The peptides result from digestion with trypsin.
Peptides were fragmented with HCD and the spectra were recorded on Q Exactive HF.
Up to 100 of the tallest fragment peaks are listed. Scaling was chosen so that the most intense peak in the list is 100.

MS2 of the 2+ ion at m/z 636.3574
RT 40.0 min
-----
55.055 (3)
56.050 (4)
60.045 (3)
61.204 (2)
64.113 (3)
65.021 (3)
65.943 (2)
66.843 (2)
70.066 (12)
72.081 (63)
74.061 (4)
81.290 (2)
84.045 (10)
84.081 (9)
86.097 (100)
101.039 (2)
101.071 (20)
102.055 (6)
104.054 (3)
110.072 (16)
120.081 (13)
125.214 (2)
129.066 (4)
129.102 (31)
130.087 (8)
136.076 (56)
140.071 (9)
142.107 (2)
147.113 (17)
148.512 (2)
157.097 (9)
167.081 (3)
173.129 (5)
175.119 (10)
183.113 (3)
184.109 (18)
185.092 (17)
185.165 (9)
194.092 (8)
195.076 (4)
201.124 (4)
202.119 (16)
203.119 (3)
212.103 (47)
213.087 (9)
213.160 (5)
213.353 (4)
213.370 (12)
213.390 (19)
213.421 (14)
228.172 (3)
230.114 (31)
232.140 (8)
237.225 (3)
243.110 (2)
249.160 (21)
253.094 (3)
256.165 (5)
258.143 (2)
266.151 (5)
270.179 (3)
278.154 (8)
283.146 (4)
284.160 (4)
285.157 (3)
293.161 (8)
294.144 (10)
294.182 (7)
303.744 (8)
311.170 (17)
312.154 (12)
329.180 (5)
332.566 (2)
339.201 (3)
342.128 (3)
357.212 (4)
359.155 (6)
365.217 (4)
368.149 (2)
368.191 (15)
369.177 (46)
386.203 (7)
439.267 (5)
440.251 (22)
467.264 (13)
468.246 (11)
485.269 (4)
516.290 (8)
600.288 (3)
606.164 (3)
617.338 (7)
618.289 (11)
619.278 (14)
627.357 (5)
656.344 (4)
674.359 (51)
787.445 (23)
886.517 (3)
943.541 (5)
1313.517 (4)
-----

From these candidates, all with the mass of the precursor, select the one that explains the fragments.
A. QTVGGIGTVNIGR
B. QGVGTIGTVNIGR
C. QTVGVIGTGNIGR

C fits best. The b and y ions that match come to 7 for A, 3 for B and 12 for C.

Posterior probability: 99%
Fragment assignments: 72.08 is imm V, 74.06 is imm T, 84.05 is imm Q-NH3, 86.10 is imm L/I, 101.07 is a1, 129.10 is int. VG-CO, 157.10 is int. VG, 173.13 is int. TV-CO, 175.12 is y1, 183.11 is int. TV-H2O, 185.17 is int. VI-CO, 201.12 is int. TV, 202.12 is a2, 212.10 is b2-H2O, 213.09 is b2-NH3, 213.16 is int. VI, 230.11 is b2, 232.14 is y2, 256.17 is int. VGV, 258.14 is int. TVG, 285.16 is int. GNI, 311.17 is b3-H2O, 312.15 is b3-NH3, 329.18 is b3, 357.21 is int. TVGV, 368.19 is b4-H2O, 369.18 is b4-NH3, 386.20 is b4, 467.26 is b5-H2O, 468.25 is b5-NH3, 485.27 is b5, 516.29 is y5, 617.34 is y6, 627.36 is precursor-H2O^2, 656.34 is y7-H2O, 674.36 is y7, 787.45 is y8, 886.52 is y9, 943.54 is y10